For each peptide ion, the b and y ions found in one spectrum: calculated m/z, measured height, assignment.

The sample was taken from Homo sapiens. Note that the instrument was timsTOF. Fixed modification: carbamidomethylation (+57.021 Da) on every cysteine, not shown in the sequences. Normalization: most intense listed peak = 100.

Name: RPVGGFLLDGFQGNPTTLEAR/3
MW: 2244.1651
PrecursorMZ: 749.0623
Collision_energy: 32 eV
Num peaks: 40
246.16 21 y2
353.23 17 b3
375.20 13 y3
394.22 26 y7²⁺
420.76 7 b8²⁺
451.24 18 y8²⁺
467.27 11 b5
478.27 17 b9²⁺
488.28 30 y4
506.78 20 b10²⁺
543.78 7 y10²⁺
580.32 20 b11²⁺
589.33 13 y5
614.34 12 b6
617.31 17 y11²⁺
644.35 18 b12²⁺
645.83 14 y12²⁺
672.86 28 b13²⁺
690.38 25 y6
727.42 25 b7
729.88 21 b14²⁺
787.43 100 y7
828.93 8 b16²⁺
840.51 8 b8
889.96 8 y16²⁺
901.47 16 y8
918.47 10 y17²⁺
946.98 7 y18²⁺
955.54 14 b9
958.50 8 y9
1000.52 14 b19²⁺
1012.56 16 b10
1086.55 5 y10
1159.63 16 b11
1233.62 11 y11
1287.68 5 b12
1290.64 14 y12
1344.71 8 b13
1405.67 10 y13
1458.75 12 b14

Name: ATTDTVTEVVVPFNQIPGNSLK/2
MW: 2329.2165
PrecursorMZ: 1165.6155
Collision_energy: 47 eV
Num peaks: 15
490.21 76 b5
589.28 94 b6
615.35 72 y6
690.33 80 b7
728.43 39 y7
819.37 84 b8
856.49 49 y8
918.44 55 b9
1017.51 69 b10
1116.58 32 b11
1117.60 100 y10
1214.65 53 y11
1313.72 31 y12
1412.79 43 y13
1511.86 49 y14

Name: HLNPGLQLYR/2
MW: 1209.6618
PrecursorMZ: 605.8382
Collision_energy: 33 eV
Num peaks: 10
251.15 26 b2
365.19 29 b3
451.27 10 y3
692.41 13 y5
749.43 12 y6
760.41 18 b7
846.48 49 y7
873.49 16 b8
960.53 100 y8
1073.61 34 y9

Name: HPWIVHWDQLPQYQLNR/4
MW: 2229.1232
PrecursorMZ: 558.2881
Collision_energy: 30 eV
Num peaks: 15
235.12 65 b2
289.16 45 y2
402.25 39 y3
459.74 49 y7²⁺
478.75 100 b7²⁺
530.30 52 y4
536.26 54 b8²⁺
600.29 54 b9²⁺
633.35 36 b5
656.83 54 b10²⁺
693.37 27 y5
770.41 24 b6
821.43 16 y6
918.48 38 y7
956.49 29 b7

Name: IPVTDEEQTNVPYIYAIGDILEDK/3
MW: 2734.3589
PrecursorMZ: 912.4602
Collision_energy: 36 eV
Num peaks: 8
789.40 100 y7
804.93 68 y14²⁺
902.48 19 y8
912.43 26 b8
973.52 55 y9
1136.58 97 y10
1226.59 59 b11
1249.67 62 y11

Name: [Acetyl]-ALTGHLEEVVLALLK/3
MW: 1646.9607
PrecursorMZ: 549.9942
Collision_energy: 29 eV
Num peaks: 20
260.20 100 y2
373.28 32 y3
444.32 35 y4
447.22 55 b8²⁺
522.27 20 b5
557.40 33 y5
632.39 61 y11²⁺
635.35 41 b6
656.47 84 y6
660.90 16 y12²⁺
711.42 79 y13²⁺
755.54 18 y7
764.39 29 b7
767.96 68 y14²⁺
884.58 27 y8
893.44 43 b8
992.50 45 b9
1013.62 23 y9
1091.57 19 b10
1126.71 41 y10

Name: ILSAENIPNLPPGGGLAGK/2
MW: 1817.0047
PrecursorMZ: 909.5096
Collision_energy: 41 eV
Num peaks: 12
204.13 97 y2
275.17 61 y3
628.33 73 b6
656.37 93 y8
741.41 86 b7
753.43 46 y9
866.51 59 y10
952.51 70 b9
980.55 53 y11
1065.59 35 b10
1077.61 100 y12
1543.85 64 b16

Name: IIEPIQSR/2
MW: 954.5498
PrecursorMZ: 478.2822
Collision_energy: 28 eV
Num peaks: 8
227.18 20 b2
262.15 9 y2
356.22 12 b3
390.21 18 y3
503.29 43 y4
600.35 100 y5
729.39 70 y6
842.47 57 y7